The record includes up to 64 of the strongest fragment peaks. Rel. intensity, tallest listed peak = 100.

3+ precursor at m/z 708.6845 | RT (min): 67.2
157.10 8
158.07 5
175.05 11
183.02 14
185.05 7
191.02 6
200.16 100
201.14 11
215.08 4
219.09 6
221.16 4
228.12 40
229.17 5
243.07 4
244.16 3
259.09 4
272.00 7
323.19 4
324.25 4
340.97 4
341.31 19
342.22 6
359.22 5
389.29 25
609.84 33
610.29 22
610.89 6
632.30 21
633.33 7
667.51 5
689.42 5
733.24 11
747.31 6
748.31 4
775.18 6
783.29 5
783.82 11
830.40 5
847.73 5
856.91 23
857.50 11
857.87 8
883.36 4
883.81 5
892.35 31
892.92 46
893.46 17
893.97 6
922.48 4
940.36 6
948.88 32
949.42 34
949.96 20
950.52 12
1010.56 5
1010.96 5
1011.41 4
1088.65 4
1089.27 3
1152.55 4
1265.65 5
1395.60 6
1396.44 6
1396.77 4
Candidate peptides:
1) NLIAFTMDLRSDDQDLTR (firm, 99%)
Modified residues: none
Chemical formula: C89H146N26O32S
Monoisotopic mass: 2123.0317 Da
Error: -0.0 ppm
Bonds covered: 12 of 17
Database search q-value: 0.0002
Source protein: Mediator of RNA polymerase II transcription subunit 16 (MED16, Q9Y2X0)
Protein positions: 43-60
Taxon: Homo sapiens
Annotated peaks:
157.10 8 y1-H2O
158.07 5 n/a
175.05 11 y1
183.02 14 n/a
185.05 7 n/a
191.02 6 n/a
200.16 100 a2
201.14 11 n/a
215.08 4 n/a
219.09 6 n/a
221.16 4 n/a
228.12 40 b2
229.17 5 n/a
243.07 4 n/a
244.16 3 n/a
259.09 4 y2-NH3
272.00 7 n/a
323.19 4 b3-H2O
324.25 4 n/a
340.97 4 n/a
341.31 19 b3
342.22 6 n/a
359.22 5 n/a
389.29 25 y3
609.84 33 y10++
610.29 22 n/a
610.89 6 n/a
632.30 21 y5
633.33 7 y5 iso1
667.51 5 y11++
689.42 5 b12++
733.24 11 y12++
747.31 6 y6
748.31 4 y6 iso1
775.18 6 n/a
783.29 5 n/a
783.82 11 y13++
830.40 5 n/a
847.73 5 n/a
856.91 23 y14++
857.50 11 n/a
857.87 8 n/a
883.36 4 y15-H2O++
883.81 5 n/a
892.35 31 y15++
892.92 46 n/a
893.46 17 n/a
893.97 6 n/a
922.48 4 n/a
940.36 6 n/a
948.88 32 y16++
949.42 34 y8
949.96 20 n/a
950.52 12 n/a
1010.56 5 n/a
1010.96 5 n/a
1011.41 4 n/a
1088.65 4 n/a
1089.27 3 n/a
1152.55 4 n/a
1265.65 5 n/a
1395.60 6 n/a
1396.44 6 n/a
1396.77 4 n/a

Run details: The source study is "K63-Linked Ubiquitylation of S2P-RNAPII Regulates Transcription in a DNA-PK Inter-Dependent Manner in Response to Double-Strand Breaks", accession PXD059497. The sample was taken from Homo sapiens. Sample details: strain: U2OS; material: cell lysate immunoprecipitate; treatment: neocarzinostatin; time: 2 h; antibody: S2P-RNAPII; extract: immunoprecipitation, on-bead digestion. The digest was prepared with trypsin. The instrument in this experiment was Orbitrap Fusion Lumos; ions were fragmented by HCD. Fragments were measured at unit resolution, so match them within 0.5 m/z.